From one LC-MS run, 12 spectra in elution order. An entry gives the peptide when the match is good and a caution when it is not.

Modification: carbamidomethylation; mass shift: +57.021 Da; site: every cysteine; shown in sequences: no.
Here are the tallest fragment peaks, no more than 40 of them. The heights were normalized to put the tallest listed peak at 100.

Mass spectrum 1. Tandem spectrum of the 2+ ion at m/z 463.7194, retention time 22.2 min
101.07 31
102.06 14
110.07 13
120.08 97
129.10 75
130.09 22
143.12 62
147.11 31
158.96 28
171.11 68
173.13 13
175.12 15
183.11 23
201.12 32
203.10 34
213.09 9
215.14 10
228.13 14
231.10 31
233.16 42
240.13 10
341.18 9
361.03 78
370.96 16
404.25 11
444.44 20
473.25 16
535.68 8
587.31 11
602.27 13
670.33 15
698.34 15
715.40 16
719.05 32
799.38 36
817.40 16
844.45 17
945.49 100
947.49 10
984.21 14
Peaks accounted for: none made
Putative peptide: no confident match

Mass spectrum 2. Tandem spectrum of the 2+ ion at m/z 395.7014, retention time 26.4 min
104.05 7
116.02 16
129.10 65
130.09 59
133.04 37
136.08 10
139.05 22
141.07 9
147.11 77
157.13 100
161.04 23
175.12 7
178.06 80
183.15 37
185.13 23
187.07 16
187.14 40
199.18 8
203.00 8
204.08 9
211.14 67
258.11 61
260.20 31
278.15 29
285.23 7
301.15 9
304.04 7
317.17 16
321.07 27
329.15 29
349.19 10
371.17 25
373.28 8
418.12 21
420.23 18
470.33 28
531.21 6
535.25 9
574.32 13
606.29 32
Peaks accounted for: none made
Putative peptide: no peptide assigned

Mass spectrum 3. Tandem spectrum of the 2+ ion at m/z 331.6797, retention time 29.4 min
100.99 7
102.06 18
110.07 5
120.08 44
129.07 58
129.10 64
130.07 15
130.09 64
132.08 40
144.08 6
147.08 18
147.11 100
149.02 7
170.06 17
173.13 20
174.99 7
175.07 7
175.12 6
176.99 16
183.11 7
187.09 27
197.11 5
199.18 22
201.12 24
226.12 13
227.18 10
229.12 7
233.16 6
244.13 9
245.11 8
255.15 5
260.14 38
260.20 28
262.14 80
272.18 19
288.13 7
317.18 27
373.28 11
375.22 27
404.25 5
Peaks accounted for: none made
Putative peptide: not identified

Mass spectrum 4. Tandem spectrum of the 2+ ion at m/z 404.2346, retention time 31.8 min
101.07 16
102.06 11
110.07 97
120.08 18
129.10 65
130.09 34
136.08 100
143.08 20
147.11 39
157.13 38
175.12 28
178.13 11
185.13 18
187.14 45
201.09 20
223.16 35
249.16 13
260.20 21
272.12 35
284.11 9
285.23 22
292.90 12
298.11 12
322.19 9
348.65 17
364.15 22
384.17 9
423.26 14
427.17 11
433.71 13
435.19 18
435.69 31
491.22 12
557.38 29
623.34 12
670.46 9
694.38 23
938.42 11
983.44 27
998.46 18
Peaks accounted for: 147.11: y1 +K, 260.20: y2 +I, 423.26: y3 +Y, 623.34: y5 +AE, 694.38: y6 +A, 185.13: b2 +LA, 129.10: y1-H2O, 130.09: y1-NH3, 157.13: a2, 272.12: int. AAE, 364.15: int. AEY, 435.19: int. AAEY, 102.06: immonium E, 136.08: immonium Y
Putative peptide: LAAEYIK
Confidence: 0.90
Modified residues: none
Monoisotopic mass: 806.4538 Da

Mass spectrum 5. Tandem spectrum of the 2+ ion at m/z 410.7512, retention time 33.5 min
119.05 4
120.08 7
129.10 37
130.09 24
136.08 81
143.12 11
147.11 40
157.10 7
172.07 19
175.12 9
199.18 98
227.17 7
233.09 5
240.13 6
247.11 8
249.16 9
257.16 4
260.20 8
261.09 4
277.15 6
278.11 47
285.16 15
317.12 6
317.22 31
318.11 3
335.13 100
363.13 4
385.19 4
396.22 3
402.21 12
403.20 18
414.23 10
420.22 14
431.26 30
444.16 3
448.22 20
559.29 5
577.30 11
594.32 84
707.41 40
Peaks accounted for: 147.11: y1 +K, 260.20: y2 +I, 317.22: y3 +G, 431.26: y4 +N, 594.32: y5 +Y, 707.41: y6 +I, 227.17: b2 +II, 129.10: y1-H2O, 130.09: y1-NH3, 414.23: y4-NH3, 577.30: y5-NH3, 199.18: a2, 172.07: int. NG, 249.16: int. IY-CO, 277.15: int. IY, 278.11: int. YN, 285.16: int. NGI, 335.13: int. YNG, 448.22: int. IYNG, 136.08: immonium Y
Putative peptide: IIYNGIK
Confidence: 0.98
Modified residues: none
Monoisotopic mass: 819.4854 Da

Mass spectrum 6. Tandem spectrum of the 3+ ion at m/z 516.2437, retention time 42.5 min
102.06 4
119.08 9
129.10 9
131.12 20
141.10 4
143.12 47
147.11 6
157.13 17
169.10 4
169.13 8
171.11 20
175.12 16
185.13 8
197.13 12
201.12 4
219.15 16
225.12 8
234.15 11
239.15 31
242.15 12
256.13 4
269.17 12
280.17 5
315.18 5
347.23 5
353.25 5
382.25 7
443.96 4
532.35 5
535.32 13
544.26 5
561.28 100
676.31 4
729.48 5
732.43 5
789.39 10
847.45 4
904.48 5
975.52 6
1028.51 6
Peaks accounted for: none made
Putative peptide: unidentified

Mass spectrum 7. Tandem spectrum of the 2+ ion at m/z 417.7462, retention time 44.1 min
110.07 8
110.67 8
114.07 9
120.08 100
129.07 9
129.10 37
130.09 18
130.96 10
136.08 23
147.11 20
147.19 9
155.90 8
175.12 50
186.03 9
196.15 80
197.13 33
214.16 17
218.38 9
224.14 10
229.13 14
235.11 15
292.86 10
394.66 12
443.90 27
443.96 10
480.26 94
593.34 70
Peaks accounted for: 175.12: y1 +R, 480.26: y4 +SFA, 593.34: y5 +I, 229.13: y2-NH3, 224.14: b2-H2O, 214.16: a2, 235.11: int. SF, 120.08: immonium F
Putative peptide: QLISFAR
Confidence: 0.70

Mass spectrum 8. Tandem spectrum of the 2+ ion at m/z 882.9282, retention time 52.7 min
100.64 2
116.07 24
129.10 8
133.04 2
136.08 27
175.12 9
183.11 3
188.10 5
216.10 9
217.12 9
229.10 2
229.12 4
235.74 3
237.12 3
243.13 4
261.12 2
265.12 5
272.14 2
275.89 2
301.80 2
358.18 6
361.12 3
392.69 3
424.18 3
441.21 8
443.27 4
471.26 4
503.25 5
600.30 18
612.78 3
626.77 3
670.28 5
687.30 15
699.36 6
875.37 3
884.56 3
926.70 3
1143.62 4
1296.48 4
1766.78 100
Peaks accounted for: 116.07: y1 +P, 217.12: y2 +T, 216.10: b2 +NT, 687.30: b6, 392.69: b7 2+ +P, 441.21: b8 2+ +P, 670.28: b6-NH3, 188.10: a2, 358.18: int. PPY, 471.26: int. PPYI, 503.25: int. PYIE, 600.30: int. PPYIE, 136.08: immonium Y
Putative peptide: NTDKNNPPYIEVYTP
Confidence: 0.90
Modified residues: none
Monoisotopic mass: 1763.8366 Da

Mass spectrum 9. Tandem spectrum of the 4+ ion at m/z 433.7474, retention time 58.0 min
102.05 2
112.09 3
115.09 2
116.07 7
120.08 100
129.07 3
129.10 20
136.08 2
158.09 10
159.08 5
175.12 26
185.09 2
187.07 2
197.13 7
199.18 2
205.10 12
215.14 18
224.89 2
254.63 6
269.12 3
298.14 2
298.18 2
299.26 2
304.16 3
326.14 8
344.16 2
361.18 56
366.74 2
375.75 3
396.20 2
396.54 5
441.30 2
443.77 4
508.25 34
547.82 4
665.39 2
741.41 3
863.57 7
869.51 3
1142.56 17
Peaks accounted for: 175.12: y1 +R, 304.16: y2 +E, 361.18: y3 +G, 508.25: y4 +F, 254.63: y4 2+, 158.09: y1-NH3, 344.16: y3-NH3, 665.39: b6-H2O, 102.05: a1, 215.14: a2, 159.08: int. GE-CO, 185.09: int. PS, 187.07: int. GE, 205.10: int. FG, 298.18: int. PSL, 112.09: immonium R-NH3, 120.08: immonium F
Putative peptide: EIKKPSLLSDIFGER
Confidence: 0.90
Modified residues: none
Monoisotopic mass: 1730.9567 Da

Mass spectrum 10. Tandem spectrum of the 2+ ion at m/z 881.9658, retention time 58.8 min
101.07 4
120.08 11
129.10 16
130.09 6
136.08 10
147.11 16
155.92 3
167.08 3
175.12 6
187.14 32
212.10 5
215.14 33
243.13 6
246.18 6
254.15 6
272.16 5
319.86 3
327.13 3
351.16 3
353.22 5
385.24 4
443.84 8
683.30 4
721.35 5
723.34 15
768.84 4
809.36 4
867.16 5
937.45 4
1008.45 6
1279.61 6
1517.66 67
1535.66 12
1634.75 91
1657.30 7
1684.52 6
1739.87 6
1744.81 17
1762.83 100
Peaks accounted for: 147.11: y1 +K, 721.35: y7, 1008.45: y10 +ASE, 1279.61: y13 +GTI, 215.14: b2 +TI, 385.24: b4 +LG, 129.10: y1-H2O, 130.09: y1-NH3, 187.14: a2, 254.15: int. GTI-H2O, 272.16: int. GTI
Putative peptide: TILGVGTIASEGMVATDK
Confidence: 0.90
Modified residues: none
Monoisotopic mass: 1761.9183 Da

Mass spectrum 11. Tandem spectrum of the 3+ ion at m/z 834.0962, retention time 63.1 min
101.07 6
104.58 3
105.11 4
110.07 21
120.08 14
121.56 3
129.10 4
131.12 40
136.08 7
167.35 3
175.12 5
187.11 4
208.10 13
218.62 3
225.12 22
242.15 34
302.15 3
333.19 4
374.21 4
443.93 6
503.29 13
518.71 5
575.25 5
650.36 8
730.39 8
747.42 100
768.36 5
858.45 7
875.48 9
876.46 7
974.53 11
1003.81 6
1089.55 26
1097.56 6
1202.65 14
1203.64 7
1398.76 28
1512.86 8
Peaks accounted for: 175.12: y1 +R, 333.19: y3 +TG, 503.29: y5 +GL, 650.36: y6 +F, 747.42: y7 +P, 374.21: y7 2+, 875.48: y8 +Q, 974.53: y9 +V, 1089.55: y10 +D, 1202.65: y11 +I, 242.15: b2 +LQ, 730.39: y7-NH3, 858.45: y8-NH3, 1398.76: y13-CH4SO, 225.12: b2-NH3, 302.15: int. PFG, 101.07: immonium Q, 110.07: immonium H, 120.08: immonium F
Putative peptide: LQTGGTDNHLM[+15.9949]LIDVQPFGLTGR selected as M+1
Confidence: 0.90
Modified residues: oxidation on M11
Monoisotopic mass: 2498.2588 Da

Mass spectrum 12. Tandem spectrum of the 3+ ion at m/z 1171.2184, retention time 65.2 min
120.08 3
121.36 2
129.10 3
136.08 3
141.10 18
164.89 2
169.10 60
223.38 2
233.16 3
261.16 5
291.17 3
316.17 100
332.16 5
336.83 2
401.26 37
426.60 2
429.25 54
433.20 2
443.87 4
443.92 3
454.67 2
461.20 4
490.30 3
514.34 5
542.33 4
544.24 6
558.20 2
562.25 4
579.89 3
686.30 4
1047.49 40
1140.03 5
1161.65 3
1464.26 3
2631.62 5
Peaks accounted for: none made
Putative peptide: unassigned

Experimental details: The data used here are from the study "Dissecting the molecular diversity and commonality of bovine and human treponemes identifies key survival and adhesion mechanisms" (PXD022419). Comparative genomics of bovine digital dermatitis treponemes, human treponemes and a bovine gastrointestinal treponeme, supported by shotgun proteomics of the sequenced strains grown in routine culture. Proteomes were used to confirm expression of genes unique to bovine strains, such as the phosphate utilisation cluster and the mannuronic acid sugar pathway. Sample details: material: cell pellet. Enzyme: trypsin. Note that the instrument was Q Exactive.